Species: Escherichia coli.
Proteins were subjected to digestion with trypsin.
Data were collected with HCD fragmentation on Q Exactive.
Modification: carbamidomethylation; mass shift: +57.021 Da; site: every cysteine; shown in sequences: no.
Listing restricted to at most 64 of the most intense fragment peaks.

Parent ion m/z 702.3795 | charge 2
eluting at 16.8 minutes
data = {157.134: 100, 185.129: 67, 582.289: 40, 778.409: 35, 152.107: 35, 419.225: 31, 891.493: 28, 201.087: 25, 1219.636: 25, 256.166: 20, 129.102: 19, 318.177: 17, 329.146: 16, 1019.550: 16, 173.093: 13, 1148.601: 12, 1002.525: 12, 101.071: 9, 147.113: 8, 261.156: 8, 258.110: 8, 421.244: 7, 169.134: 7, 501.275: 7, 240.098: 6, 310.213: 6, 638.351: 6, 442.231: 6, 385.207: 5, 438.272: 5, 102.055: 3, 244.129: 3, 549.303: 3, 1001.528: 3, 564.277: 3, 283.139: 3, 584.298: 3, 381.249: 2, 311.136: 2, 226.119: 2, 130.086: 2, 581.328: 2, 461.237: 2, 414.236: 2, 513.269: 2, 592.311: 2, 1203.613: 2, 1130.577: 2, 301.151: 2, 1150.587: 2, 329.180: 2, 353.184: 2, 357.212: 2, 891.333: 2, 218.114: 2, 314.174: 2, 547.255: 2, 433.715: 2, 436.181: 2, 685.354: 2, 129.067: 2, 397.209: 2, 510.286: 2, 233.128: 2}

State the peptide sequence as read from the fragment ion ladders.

At charge 2+, a precursor m/z of 702.3795 gives a neutral mass of 1402.744 Da.

y series, C-terminal residue first, counted from water plus a proton (19.018):
y1 147.113: +128.095 = K
y2 261.156: +114.043 = N
y3 318.177: +57.021 = G
y4 419.225: +101.048 = T
y5 582.289: +163.064 = Y
y ion 778.409: +196.120 = a gap that could be P + V
y ion 891.493: +113.084 = L/I
y ion 1019.550: +128.057 = Q
y ion 1148.601: +129.051 = E
y ion 1219.636: +71.035 = A
Gap between the last y ion and the whole peptide (MH+): 184.12 = a gap that could be A + L/I

From the N-terminus, the b series, with one proton (1.007) as its origin:
b2 185.129: +184.122 = a gap that could be A + L/I
b3 256.166: +71.037 = A
b4 385.207: +129.041 = E
b5 513.269: +128.062 = Q

So far the sequence reads <gap 184.122>AEQL<gap 196.120>YTGNK, with masses in place of the unread parts. Mass does not tell L from I, so L stands for either.

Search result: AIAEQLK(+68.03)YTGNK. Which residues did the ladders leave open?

AI accounts for the 184.122 gap (calc. 184.121).
K(+68.03) accounts for the 196.120 gap (calc. 196.121).
The whole peptide comes to 1402.746 Da, against 1402.744 measured.

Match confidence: 0.99
Fragment matches: y1 147.11 | y2 261.16 | y3 318.18 | y4 419.23 | y5 582.29 | y6 778.41 | y7 891.49 | y8 1019.55 | y9 1148.60 | y10 1219.64 | b2 185.13 | b3 256.17 | b4 385.21 | b5 513.27 | y1-H2O 129.10 | y1-NH3 130.09 | y2-NH3 244.13 | y3-NH3 301.15 | y5-H2O 564.28 | y8-NH3 1002.53 | y8-H2O++ 501.28 | y9-H2O 1130.58 | a2 157.13 | a4 357.21 | int. AE-CO 173.09 | int. AE 201.09 | int. EQ-H2O 240.10 | int. EQ 258.11 | int. LK(+68.03) 310.21 | int. AEQ-H2O 311.14 | int. IAE 314.17 | int. AEQ 329.15 | int. YTGN 436.18 | int. QLK(+68.03) 438.27 | int. IAEQ 442.23 | int. K(+68.03)YT 461.24 | Imm-Q 101.07 | Imm-E 102.06